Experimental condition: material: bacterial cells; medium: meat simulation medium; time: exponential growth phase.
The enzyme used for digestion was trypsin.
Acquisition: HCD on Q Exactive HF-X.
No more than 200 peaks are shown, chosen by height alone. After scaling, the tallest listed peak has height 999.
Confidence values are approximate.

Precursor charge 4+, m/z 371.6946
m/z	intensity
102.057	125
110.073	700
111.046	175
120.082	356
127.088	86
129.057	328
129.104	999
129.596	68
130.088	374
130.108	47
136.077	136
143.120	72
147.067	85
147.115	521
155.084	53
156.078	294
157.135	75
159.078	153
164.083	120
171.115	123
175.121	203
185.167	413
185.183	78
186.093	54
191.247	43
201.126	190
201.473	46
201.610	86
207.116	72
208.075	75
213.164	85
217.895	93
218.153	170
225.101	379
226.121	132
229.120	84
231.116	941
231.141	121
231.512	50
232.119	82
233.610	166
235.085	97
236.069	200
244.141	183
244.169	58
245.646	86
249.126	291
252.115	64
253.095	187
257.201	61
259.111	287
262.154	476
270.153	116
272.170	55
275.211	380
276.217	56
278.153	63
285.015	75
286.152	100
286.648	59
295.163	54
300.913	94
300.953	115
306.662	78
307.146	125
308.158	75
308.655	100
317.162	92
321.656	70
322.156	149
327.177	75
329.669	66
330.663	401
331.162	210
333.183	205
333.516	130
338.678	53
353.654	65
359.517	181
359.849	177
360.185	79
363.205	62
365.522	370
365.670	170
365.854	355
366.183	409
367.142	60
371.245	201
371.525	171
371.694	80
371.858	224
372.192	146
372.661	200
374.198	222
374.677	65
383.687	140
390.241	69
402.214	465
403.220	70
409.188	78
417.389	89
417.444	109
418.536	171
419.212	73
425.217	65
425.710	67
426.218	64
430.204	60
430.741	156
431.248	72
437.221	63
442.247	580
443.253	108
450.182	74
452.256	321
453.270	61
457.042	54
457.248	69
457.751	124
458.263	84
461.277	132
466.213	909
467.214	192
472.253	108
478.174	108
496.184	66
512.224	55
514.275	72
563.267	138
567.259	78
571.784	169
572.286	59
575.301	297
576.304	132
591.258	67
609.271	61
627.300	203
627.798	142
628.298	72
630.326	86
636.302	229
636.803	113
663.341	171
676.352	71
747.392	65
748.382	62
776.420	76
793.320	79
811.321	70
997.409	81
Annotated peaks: 147.115 -> y1 +K, 275.211 -> y2 +K, 390.241 -> y3 +D, 461.277 -> y4 +A, 231.141 -> y4++, 663.341 -> y6 +SD, 776.420 -> y7 +L, 457.248 -> y8++ +H, 514.275 -> y9++ +N, 571.784 -> y10++ +D, 636.302 -> y11++ +E, 213.164 -> b2 +IV, 129.104 -> y1-H2O, 130.088 -> y1-NH3, 257.201 -> y2-H2O, 129.596 -> y2-NH3++, 563.267 -> y10-NH3++, 627.300 -> y11-H2O++, 402.214 -> b7-H2O++, 185.167 -> a2, 371.694 -> prec++++, 367.142 -> internal DNH, 496.184 -> internal EDNH, 102.057 -> E immonium, 110.073 -> H immonium, 130.108 -> y1-H2O M+1, 276.217 -> y2 M+1, 572.286 -> y10++ M+1, 627.798 -> y11-H2O++ M+1, 628.298 -> y11-H2O++ M+2, 636.803 -> y11++ M+1
First choice: IVEDNHLSDADKK
Probability correct: 0.99
Other possibilities: none close
Modifications: none
Calculated monoisotopic mass: 1482.7314 Da
Error: +12.0 ppm
Matched intensity: 26%
Backbone bonds with an ion: 10 of 12
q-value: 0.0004
Precursor neutral mass: 1482.749 Da
Order not fixed by the main ion series: I1-V2, S8-D9